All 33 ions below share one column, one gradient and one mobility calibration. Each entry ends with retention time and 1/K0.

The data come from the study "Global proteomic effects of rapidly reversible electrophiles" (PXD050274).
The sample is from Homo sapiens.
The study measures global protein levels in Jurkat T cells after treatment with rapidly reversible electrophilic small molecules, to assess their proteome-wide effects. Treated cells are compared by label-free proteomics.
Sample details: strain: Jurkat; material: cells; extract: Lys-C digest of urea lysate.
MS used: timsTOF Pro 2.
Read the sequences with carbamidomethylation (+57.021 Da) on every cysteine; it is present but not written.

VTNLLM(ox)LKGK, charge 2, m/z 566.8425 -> 1/K0 0.901, RT 26.8 min
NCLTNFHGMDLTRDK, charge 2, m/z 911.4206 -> 1/K0 1.120, RT 28.6 min
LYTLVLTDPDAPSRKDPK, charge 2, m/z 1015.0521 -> 1/K0 1.194, RT 30.1 min
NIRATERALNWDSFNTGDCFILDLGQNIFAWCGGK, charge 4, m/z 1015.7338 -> 1/K0 0.929, RT 52.5 min
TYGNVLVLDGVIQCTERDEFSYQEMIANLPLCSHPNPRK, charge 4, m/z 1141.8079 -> 1/K0 1.165, RT 48.6 min
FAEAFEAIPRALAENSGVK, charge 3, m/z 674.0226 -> 1/K0 0.920, RT 40.1 min
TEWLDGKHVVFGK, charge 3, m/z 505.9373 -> 1/K0 0.822, RT 29.5 min
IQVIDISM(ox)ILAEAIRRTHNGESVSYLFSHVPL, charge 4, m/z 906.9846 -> 1/K0 1.016, RT 55.0 min
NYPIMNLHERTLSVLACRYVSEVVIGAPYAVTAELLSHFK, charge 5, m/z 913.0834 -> 1/K0 1.093, RT 55.7 min
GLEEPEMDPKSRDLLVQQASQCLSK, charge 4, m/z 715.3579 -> 1/K0 0.922, RT 33.8 min
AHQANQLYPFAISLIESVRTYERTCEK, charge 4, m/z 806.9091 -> 1/K0 0.983, RT 45.8 min
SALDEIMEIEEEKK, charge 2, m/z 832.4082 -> 1/K0 1.070, RT 37.9 min
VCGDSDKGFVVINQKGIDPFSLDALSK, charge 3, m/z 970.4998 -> 1/K0 1.030, RT 40.7 min
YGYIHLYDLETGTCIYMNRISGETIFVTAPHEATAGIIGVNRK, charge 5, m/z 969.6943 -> 1/K0 1.132, RT 44.1 min
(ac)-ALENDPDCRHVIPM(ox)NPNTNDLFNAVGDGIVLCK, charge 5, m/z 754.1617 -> 1/K0 1.016, RT 36.4 min
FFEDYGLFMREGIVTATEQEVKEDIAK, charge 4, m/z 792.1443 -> 1/K0 1.019, RT 46.6 min
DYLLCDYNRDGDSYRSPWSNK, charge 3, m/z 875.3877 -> 1/K0 0.952, RT 33.1 min
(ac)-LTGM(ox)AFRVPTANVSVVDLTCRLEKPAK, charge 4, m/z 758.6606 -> 1/K0 0.968, RT 39.5 min
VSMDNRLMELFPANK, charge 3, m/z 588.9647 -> 1/K0 0.763, RT 38.7 min
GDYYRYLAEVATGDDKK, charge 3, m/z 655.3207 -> 1/K0 0.894, RT 32.9 min
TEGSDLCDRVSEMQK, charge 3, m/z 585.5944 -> 1/K0 0.784, RT 24.9 min
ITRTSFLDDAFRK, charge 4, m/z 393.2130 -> 1/K0 0.714, RT 29.3 min
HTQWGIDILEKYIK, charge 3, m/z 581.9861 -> 1/K0 0.848, RT 41.3 min
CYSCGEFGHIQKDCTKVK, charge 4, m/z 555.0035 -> 1/K0 0.822, RT 20.6 min
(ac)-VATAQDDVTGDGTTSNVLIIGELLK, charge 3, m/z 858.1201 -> 1/K0 1.050, RT 54.3 min
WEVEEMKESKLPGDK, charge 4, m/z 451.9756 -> 1/K0 0.770, RT 27.1 min
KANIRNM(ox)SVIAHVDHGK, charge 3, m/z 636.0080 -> 1/K0 0.827, RT 15.8 min
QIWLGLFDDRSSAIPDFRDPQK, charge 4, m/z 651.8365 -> 1/K0 0.899, RT 42.8 min
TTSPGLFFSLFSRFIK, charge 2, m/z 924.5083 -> 1/K0 1.186, RT 53.8 min
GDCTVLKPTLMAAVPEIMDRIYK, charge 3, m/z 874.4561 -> 1/K0 1.118, RT 45.2 min
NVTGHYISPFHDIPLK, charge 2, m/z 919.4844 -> 1/K0 1.117, RT 32.2 min
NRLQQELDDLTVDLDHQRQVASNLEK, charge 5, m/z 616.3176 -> 1/K0 0.851, RT 39.8 min
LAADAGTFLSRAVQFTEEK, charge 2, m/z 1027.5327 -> 1/K0 1.273, RT 41.9 min